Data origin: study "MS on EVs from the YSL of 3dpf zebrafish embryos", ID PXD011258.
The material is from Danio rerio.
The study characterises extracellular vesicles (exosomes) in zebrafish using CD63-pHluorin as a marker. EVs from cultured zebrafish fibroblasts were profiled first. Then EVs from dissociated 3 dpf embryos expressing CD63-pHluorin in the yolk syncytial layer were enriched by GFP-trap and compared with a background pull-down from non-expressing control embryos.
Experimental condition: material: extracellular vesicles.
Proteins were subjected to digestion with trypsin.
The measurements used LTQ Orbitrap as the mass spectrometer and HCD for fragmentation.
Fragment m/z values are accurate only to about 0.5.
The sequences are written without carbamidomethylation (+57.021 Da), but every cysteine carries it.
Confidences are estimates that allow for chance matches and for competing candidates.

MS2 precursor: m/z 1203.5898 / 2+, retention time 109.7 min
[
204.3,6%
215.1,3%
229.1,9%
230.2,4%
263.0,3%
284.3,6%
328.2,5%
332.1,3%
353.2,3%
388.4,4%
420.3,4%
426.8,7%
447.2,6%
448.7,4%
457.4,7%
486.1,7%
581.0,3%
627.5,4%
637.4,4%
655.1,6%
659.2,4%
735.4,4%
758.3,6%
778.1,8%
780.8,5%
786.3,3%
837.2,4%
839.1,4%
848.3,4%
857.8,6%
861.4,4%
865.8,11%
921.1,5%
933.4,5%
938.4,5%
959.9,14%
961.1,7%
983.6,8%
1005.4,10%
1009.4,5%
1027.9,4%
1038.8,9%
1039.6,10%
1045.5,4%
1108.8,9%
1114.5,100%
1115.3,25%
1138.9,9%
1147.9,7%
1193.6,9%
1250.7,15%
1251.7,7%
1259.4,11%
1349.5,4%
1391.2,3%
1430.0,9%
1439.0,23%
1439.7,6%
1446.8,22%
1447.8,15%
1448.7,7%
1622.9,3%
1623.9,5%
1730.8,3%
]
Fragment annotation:
- y2+, 204.3
- y4+, 420.3
- y7+, 735.4
- y9+, 983.6
- y11+, 1193.6
- y12+, 1250.7
- y14+, 1446.8
- y17++, 865.8
- b2+, 229.1
- b3+, 328.2
- b4-H2O+, 457.4
- b6-H2O+, 659.2
- b10-H2O+, 1039.6
- a4+, 447.2
- a17+, 1730.8
- y12+ 13C, 1251.7
- y14+ 13C, 1447.8
Candidate sequences:
1. VEVFDSPGEPVGPITFSDISEGK, 0.99
Formula: C108H164N24O38; Mass error: +0.5 ppm; Cleavages seen: 10 of 22; Organism: Danio rerio; Measured neutral mass: 2405.165 Da; Residues the ladder does not order: V1-E2, F4-S6, P7-E9, P10-V11, P13-I14, T15-F16, S17-I19, S20-E21, G22-K23